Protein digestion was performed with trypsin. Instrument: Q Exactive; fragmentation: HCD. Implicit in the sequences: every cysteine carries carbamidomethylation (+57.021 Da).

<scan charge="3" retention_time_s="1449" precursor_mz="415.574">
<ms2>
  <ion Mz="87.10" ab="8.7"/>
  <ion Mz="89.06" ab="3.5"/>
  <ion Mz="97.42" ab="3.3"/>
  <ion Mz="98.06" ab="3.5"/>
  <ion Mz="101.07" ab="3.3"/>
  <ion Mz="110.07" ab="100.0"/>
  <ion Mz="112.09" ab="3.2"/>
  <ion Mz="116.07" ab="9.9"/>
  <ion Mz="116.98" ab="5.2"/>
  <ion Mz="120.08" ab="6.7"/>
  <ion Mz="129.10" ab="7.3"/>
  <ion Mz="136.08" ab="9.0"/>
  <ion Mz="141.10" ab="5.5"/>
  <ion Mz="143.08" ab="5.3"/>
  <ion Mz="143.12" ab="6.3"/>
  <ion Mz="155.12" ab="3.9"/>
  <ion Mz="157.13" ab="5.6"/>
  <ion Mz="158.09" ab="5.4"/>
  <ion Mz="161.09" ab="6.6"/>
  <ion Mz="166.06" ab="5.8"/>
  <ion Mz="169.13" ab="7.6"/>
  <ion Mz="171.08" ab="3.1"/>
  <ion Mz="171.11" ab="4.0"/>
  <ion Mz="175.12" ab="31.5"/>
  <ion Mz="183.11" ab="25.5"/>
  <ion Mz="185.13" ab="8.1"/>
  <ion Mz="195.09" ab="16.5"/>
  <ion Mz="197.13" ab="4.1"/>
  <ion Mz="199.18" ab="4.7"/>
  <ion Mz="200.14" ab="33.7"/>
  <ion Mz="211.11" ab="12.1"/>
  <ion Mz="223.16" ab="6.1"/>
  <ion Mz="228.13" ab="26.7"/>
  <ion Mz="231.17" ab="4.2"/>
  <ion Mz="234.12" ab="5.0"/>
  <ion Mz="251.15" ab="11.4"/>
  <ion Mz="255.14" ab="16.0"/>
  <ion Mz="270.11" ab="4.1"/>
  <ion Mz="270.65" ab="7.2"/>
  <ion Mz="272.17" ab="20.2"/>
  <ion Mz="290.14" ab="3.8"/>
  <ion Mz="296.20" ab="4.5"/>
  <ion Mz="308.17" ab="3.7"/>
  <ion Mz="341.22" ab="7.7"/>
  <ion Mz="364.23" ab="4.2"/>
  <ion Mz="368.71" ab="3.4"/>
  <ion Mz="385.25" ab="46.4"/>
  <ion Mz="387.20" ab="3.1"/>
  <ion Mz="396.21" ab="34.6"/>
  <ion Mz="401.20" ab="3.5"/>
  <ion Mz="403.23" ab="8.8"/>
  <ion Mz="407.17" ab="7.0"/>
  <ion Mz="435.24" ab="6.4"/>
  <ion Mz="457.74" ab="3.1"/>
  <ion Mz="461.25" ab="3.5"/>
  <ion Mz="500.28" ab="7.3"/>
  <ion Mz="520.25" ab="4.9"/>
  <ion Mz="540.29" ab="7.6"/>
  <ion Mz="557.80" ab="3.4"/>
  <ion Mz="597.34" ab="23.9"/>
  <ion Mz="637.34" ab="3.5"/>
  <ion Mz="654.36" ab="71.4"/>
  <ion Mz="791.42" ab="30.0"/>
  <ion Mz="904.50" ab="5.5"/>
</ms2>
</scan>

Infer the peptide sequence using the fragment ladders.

For the precursor at m/z 415.574 in charge state 3+, the neutral mass is 1243.700 Da.

y ladder from the C-terminus, baseline water + proton = 19.018:
y1 175.12: +156.10 = R
y2 272.17: +97.05 = P
y3 385.25: +113.08 = L/I
y4 500.28: +115.03 = D
y5 597.34: +97.06 = P
y6 654.36: +57.02 = G
y7 791.42: +137.06 = H
y8 904.50: +113.08 = L/I
Last y ion to whole peptide (MH+): 340.21 = a gap, not read here

b series read N-terminus first; origin at a proton (1.007):
b2 228.13: +227.12 = possibly A + R, or L/I + N, or Q + V (order not shown)
b3 341.22: +113.09 = L/I

Reading, N- to C-terminus: {227.12}LLHGPDLPR (unresolved stretches are given as masses). Read L as L or I.

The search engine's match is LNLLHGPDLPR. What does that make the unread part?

The gap of 227.12 is LN, calculated 227.127.
Total: 1243.704 Da calculated, 1243.700 Da from the precursor.

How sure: 99%
Peak identities: 110.07 (imm H); 654.36 (y6+); 385.25 (y3+); 396.21 (y7++); 200.14 (a2+); 175.12 (y1+); 791.42 (y7+); 228.13 (b2+); 597.34 (y5+); 272.17 (y2+); 195.09 (internal HG); 255.14 (y2-NH3+); 211.11 (b2-NH3+); 251.15 (internal LH); 341.22 (b3+); 500.28 (y4+); 407.17 (internal HGPD); 223.16 (internal LH-CO); 904.50 (y8+); 158.09 (y1-NH3+); 364.23 (internal LLH); 270.11 (internal GPD); 308.17 (internal LHG); 557.80 (y10-NH3++); 112.09 (imm R-NH3); 387.20 (y7-H2O++)